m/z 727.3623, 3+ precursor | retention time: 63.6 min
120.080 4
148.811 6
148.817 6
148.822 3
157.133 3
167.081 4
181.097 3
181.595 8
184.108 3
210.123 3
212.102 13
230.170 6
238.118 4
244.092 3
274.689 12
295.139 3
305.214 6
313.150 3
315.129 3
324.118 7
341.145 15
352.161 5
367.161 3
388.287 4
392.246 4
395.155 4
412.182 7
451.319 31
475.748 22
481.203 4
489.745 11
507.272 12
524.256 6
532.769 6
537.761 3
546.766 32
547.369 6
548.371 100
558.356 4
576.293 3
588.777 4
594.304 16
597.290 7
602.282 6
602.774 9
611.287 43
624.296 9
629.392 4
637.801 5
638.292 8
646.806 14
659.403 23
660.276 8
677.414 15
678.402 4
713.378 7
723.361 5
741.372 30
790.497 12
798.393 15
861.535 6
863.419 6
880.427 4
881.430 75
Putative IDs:
- [TMTpro]-SDSFGT[Phospho]PNEAIEPK[TMTpro]: 99%
Modifications: a TMTpro tag on the N-terminus, phosphorylation on T6 and a TMTpro tag on K14 | Calculated mass: 2179.0695 Da | Precursor error: -2.0 ppm | Observed mass: 2179.065 Da | Stretches of unproven order: T6-E9
Ion assignments:
120.080 4 immonium F
148.811 6 ?
148.817 6 ?
148.822 3 ?
157.133 3 ?
167.081 4 ?
181.097 3 ?
181.595 8 ?
184.108 3 int PN-CO
210.123 3 ?
212.102 13 int PN
230.170 6 ?
238.118 4 ?
244.092 3 int NE
274.689 12 y2^2
295.139 3 ?
305.214 6 intact tag
313.150 3 ?
315.129 3 int NEA
324.118 7 ?
341.145 15 int PNE
352.161 5 ?
367.161 3 ?
388.287 4 ?
392.246 4 b1
395.155 4 ?
412.182 7 int PNEA
451.319 31 y1
475.748 22 ?
481.203 4 ?
489.745 11 ?
507.272 12 b2
524.256 6 ?
532.769 6 ?
537.761 3 ?
546.766 32 ?
547.369 6 ?
548.371 100 y2
558.356 4 ?
576.293 3 b3-H2O
588.777 4 ?
594.304 16 b3
597.290 7 ?
602.282 6 ?
602.774 9 ?
611.287 43 ?
624.296 9 ?
629.392 4 ?
637.801 5 ?
638.292 8 ?
646.806 14 ?
659.403 23 y3-H2O
660.276 8 ?
677.414 15 y3
678.402 4 ?
713.378 7 a4
723.361 5 b4-H2O
741.372 30 b4
790.497 12 y4
798.393 15 b5
861.535 6 y5
863.419 6 ?
880.427 4 ?
881.430 75 b6-H3PO4

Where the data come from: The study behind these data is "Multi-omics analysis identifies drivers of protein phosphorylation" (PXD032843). Species: Mus musculus. The study asks which genetic factors drive protein phosphorylation across genetically diverse mice. Heart, kidney and liver from one male and one female mouse of each of 58 Collaborative Cross strains were profiled for proteins, phosphopeptides and transcripts. Phosphorylation QTL were mapped and mediation analysis identified kinases and other regulators. Each run is a TMT multiplex of many mice. Sample details: strain: Collaborative Cross strains (mixed in multiplex); material: heart; treatment: fasted 6 hours; extract: Fe-NTA phosphopeptide enrichment; multiplexed samples: male and female mice of 58 Collaborative Cross strains plus pooled reference. The digestion used trypsin. Ion dissociation was performed by HCD.